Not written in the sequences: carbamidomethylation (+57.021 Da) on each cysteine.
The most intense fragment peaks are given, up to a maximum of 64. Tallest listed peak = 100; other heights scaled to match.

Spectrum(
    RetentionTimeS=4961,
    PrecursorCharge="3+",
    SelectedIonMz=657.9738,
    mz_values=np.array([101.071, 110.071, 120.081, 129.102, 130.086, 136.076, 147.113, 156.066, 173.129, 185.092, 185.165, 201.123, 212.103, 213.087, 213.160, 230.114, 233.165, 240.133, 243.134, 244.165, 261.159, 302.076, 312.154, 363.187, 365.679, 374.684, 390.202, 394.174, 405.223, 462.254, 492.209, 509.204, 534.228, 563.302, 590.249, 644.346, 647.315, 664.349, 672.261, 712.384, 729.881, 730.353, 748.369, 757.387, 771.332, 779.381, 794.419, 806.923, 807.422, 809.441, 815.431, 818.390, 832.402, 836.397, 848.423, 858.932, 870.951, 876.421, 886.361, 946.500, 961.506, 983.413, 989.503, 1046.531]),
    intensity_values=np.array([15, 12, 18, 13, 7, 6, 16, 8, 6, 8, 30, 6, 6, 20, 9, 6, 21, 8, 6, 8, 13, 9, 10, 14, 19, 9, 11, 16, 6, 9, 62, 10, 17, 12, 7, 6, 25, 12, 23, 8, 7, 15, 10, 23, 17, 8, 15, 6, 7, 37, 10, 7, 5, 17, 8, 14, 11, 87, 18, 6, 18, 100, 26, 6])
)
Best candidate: DRFDITQIPDVYDSCK 0.99
PTMs: only the fixed ones; Monoisotopic mass: 1970.9044 Da; Share of listed intensity explained: 61%; Cleavages seen: 11 of 15; Neutral mass: 1970.900 Da; Order not shown by the fragments: D1-D4, S14-C15
Assigned peaks: imm Q at 101.071, imm F at 120.081, y1-H2O at 129.102, y1-NH3 at 130.086, imm Y at 136.076, y1 at 147.113, PD-CO internal at 185.092, TQ-H2O internal at 212.103, PD internal at 213.087, TQ internal at 230.114, PDV internal at 312.154, b6-H2O++ at 365.679, b6++ at 374.684, y3 at 394.174, y8++ at 492.209, y4 at 509.204, b4 at 534.228, PDVYD internal at 590.249, b5 at 647.315, y5 at 672.261, b6-H2O at 730.353, b6 at 748.369, y6 at 771.332, a7 at 848.423, b7 at 876.421, y7 at 886.361, a8 at 961.506, y8 at 983.413, b8 at 989.503

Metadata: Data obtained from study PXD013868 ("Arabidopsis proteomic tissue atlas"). organism=Arabidopsis thaliana. The sample: strain: Columbia-0; genotype: wild type. The digest was prepared with trypsin. MS2 spectra: HCD, acquired on Q Exactive HF.